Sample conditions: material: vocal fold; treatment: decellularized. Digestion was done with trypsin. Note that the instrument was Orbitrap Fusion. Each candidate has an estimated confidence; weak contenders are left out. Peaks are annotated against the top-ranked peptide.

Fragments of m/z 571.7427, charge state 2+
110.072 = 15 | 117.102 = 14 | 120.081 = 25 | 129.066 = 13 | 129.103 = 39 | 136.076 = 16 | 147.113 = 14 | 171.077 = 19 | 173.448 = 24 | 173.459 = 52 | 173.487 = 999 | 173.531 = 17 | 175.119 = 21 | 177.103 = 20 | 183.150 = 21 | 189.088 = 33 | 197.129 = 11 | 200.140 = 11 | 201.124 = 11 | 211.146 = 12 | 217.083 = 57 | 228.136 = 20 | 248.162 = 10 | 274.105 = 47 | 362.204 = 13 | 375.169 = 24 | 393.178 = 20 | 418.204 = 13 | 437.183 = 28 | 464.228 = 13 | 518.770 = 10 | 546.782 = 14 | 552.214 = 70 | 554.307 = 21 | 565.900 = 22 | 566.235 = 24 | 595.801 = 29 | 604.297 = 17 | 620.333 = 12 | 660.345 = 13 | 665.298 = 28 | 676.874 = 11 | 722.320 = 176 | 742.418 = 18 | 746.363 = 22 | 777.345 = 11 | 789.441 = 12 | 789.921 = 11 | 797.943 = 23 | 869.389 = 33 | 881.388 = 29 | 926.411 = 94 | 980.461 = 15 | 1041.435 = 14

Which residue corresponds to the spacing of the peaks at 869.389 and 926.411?
They sit 57.022 apart, and that matches glycine (G) (residue mass 57.021).

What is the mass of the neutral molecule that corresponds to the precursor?
The m/z less the proton mass (1.00728), all multiplied by 2, is 1141.471 Da.

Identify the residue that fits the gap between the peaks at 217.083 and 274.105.
The distance between the peaks is 57.022, which fits the residue mass of glycine (G), 57.021.

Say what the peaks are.
Imm-F 120.081; y1 175.119; a2 189.088; b2 217.083; b3 274.105; y3 437.183; y4 552.214; y5 665.298; y6 722.320; y7 869.389; y8 926.411; y9 1041.435

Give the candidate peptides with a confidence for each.
* TDGFGIDTC[Carboxymethyl]R	0.99

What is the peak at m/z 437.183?
m/z 437.183 is assigned as y3, that is, the last 3 residues (TCR), charge 1+.

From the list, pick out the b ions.
b2 and b3.

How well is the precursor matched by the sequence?
The calculated m/z equals 571.7428; accordingly, the error equals -0.1 ppm.

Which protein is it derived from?
Calpain small subunit 1 (CAPNS1, P04574), residues 134 to 143 (other genes whose proteins hold it: 1).